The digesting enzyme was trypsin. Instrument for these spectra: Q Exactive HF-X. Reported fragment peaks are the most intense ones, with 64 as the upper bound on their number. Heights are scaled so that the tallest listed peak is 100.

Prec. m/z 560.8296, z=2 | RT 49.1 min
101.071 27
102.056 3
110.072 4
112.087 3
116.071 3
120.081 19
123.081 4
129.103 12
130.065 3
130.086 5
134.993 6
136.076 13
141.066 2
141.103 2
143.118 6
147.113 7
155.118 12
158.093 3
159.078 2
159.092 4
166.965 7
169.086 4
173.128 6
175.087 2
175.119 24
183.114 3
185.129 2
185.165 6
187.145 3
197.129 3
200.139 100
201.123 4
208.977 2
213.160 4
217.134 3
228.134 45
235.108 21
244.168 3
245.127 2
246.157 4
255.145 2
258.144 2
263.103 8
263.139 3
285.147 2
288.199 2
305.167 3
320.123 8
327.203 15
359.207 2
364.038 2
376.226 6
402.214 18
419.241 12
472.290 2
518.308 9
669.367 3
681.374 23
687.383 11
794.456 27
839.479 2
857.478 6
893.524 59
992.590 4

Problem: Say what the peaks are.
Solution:
175.119: y1
419.241: y3
518.308: y4
681.374: y5
794.456: y6
893.524: y7
992.590: y8
228.134: b2
327.203: b3
158.093: y1-NH3
402.214: y3-NH3
101.071: a1
200.139: a2
185.165: int VI-CO
197.129: int VP
213.160: int VI
217.134: int PF-CO
245.127: int PF
263.139: int YV
376.226: int VIY
112.087: imm(R-NH3)
120.081: imm(F)
136.076: imm(Y)

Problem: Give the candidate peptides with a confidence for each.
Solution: (cam)-AVVIYVPFR (prob. 0.85)